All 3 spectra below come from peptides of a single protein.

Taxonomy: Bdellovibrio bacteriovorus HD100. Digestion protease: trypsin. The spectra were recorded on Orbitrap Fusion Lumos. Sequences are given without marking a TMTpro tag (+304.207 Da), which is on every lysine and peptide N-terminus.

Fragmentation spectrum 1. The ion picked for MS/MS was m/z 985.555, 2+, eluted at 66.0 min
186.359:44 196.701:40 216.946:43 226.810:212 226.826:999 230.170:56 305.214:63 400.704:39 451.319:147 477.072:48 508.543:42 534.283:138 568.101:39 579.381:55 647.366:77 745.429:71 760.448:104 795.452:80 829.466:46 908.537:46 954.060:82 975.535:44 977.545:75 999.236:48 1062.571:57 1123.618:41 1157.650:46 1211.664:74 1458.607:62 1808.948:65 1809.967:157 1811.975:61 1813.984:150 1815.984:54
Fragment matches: y1 at 451.319, b2 at 534.283, b4 at 760.448, y4 at 795.452, b3 at 647.366, y6-H2O at 977.545, cleaved tag at 305.214, b7 at 1062.571, y2 at 579.381, b5-H2O at 829.466, y5 at 908.537, b8-H2O at 1157.650, b6 at 975.535, y7 at 1123.618
Top hit: NDLLSQSLSEQK
Estimated confidence: very strong
Next best: -

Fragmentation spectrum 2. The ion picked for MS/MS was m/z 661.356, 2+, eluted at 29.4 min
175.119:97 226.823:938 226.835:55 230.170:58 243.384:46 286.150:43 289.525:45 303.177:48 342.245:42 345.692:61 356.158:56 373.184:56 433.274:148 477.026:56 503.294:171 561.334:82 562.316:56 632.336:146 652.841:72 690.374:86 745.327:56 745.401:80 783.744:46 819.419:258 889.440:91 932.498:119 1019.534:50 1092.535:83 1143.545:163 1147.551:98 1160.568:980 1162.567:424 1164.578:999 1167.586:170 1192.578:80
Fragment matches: b4 at 819.419, y4 at 503.294, b1 at 433.274, y5 at 632.336, b5 at 932.498, y1 at 175.119, y7 at 889.440, b3 at 690.374, b2 at 561.334, parent-NH3^2 at 652.841, y3-NH3 at 373.184, b6 at 1019.534, y2 at 303.177, y2-NH3 at 286.150
Top hit: QQEELSQR
Estimated confidence: very strong
Next best: -

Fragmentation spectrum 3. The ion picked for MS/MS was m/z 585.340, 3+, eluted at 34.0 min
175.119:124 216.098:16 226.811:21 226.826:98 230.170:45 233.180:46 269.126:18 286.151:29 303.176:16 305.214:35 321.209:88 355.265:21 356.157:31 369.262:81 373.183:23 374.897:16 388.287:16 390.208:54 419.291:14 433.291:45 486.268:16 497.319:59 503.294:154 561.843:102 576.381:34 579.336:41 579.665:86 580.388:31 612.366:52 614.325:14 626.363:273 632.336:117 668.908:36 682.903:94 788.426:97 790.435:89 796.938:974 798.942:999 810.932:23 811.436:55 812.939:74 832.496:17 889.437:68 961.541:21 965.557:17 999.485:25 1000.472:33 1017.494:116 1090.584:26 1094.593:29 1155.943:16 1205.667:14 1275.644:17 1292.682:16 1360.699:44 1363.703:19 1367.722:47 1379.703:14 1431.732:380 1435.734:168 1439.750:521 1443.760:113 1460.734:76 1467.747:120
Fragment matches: b5^2 at 626.363, y4 at 503.294, y1 at 175.119, y5 at 632.336, y8 at 1017.494, b4^2 at 561.843, b6^2 at 682.903, parent-NH3^3 at 579.665, b1^2 at 369.262, y7 at 889.437, b3^2 at 497.319, y3 at 390.208, b2^2 at 433.291, parent-H2O^3 at 579.336, cleaved tag at 305.214, y8-NH3 at 1000.472, y2-NH3 at 286.151, y8-H2O at 999.485, y3-NH3 at 373.183, y4-NH3 at 486.268, y2 at 303.176, y5-H2O at 614.325
Top hit: KQQEELSQR
Estimated confidence: very strong
Next best: -

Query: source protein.
DNA recombination protein rmuC (Bd0545, Q6MQC9).

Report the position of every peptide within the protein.
NDLLSQSLSEQK (51-62), KQQEELSQR (70-78), QQEELSQR (71-78).

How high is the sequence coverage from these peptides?
They account for 21 of the protein's 412 residues (5%).